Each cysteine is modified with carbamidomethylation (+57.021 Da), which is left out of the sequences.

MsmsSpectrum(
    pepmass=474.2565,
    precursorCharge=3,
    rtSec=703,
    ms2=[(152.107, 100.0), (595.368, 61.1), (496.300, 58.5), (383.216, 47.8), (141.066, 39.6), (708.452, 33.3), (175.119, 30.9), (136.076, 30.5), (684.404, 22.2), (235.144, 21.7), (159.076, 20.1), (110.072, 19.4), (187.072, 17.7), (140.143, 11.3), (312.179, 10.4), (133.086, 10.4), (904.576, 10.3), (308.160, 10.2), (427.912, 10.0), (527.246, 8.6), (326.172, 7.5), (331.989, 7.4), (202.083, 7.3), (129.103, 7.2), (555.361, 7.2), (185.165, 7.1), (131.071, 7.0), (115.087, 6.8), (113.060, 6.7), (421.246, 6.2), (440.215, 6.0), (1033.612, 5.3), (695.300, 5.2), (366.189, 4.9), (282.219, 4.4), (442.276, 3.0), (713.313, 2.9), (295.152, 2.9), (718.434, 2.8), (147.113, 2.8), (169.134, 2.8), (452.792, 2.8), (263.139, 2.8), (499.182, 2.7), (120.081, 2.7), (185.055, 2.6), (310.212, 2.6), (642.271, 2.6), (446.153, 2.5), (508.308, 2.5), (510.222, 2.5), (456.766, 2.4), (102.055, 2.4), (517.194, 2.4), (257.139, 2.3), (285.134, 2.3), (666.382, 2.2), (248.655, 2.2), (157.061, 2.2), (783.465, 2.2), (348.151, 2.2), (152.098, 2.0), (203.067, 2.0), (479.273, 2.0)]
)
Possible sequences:
#1 ADSNEK[Crotonyl]IVIAHR: 0.90
Modified residues: crotonylation on K6
Calculated mass: 1419.7470 Da
Precursor error: +0.5 ppm
Intensity explained: 54%
Backbone bonds with an ion: 9 of 11
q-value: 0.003
Protein match: Glycerophosphodiester phosphodiesterase, periplasmic (glpQ, P09394)
Location: 26-37
Marked peaks: 102.06 (imm(E)), 110.07 (imm(H)), 159.08 (a2), 175.12 (y1), 185.06 (internal-DS-H2O), 187.07 (b2), 202.08 (internal-SN), 203.07 (internal-DS), 248.66 (y4²⁺), 282.22 (internal-K[Crotonyl]I-CO), 295.15 (y2-NH3), 308.16 (internal-EK[Crotonyl]-H2O), 310.21 (internal-K[Crotonyl]I), 312.18 (y2), 326.17 (internal-EK[Crotonyl]), 348.15 (b6-H2O²⁺), 366.19 (y3-NH3), 383.22 (y3), 440.22 (internal-NEK[Crotonyl]), 446.15 (internal-DSNE), 452.79 (y7²⁺), 479.27 (y4-NH3), 496.30 (y4), 499.18 (b5-H2O), 508.31 (y8-H2O²⁺), 517.19 (b5), 527.25 (internal-SNEK[Crotonyl]), 595.37 (y5), 695.30 (b6-H2O), 708.45 (y6), 713.31 (b6), 904.58 (y7), 1033.61 (y8)

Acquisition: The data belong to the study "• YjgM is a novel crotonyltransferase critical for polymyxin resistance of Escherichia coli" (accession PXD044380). Organism(s): Escherichia coli. The study asks whether lysine crotonylation occurs in Escherichia coli and how the crotonyltransferase YjgM affects polymyxin resistance through crotonylation of PmrA. Crotonylated peptides were enriched from whole-cell protein digests and analysed by LC-MS/MS. Only one wild-type run is deposited here. Recorded for this sample: material: whole-cell protein; genotype: wild type; extract: crotonyl-lysine peptide enrichment. Proteolysis was carried out with trypsin. Mass spectrometer Q Exactive, fragmentation HCD.